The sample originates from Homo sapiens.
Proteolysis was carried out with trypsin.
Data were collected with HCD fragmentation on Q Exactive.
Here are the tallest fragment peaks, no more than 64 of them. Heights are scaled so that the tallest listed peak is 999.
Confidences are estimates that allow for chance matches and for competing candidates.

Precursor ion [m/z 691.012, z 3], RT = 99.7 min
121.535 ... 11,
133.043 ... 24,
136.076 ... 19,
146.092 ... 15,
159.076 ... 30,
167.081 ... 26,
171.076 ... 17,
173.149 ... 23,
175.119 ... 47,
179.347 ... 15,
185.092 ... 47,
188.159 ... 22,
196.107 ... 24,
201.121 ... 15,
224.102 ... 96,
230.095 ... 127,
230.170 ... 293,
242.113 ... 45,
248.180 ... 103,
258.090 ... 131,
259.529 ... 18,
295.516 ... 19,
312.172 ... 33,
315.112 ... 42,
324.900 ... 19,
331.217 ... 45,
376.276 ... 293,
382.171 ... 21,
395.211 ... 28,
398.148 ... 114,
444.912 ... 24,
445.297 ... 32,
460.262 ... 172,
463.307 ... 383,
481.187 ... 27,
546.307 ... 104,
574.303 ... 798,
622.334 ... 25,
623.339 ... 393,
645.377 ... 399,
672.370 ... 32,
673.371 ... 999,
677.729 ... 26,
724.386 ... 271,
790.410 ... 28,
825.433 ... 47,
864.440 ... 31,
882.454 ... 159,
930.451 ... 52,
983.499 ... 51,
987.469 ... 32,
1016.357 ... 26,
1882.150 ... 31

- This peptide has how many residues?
  Residues: 15.

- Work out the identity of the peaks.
  y1 +K[TMT6plex] (376.276), y2 +S (463.307), y3 +C[Carbamidomethyl] (623.339), y3²⁺ (312.172), y4 +T (724.386), y5 +T (825.433), y6 +G (882.454), y7 +T (983.499), b1 +[TMT6plex]-T (331.217), b2 +E (460.262), b3 +N (574.303), b4 +V (673.371), b6 +PC[Carbamidomethyl] (930.451), b7 +G (987.469), y2-H2O (445.297), y6-H2O (864.440), a3 (546.307), a4 (645.377), internal GT (159.076), internal PC[Carbamidomethyl]-CO (230.095), internal PC[Carbamidomethyl] (258.090), internal PC[Carbamidomethyl]G (315.112), C(cam) immonium (133.043), tag ion (230.170)

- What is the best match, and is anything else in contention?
  * [TMT6plex]-TENVPC[Carbamidomethyl]GTTGTTC[Carbamidomethyl]SK[TMT6plex] - 99%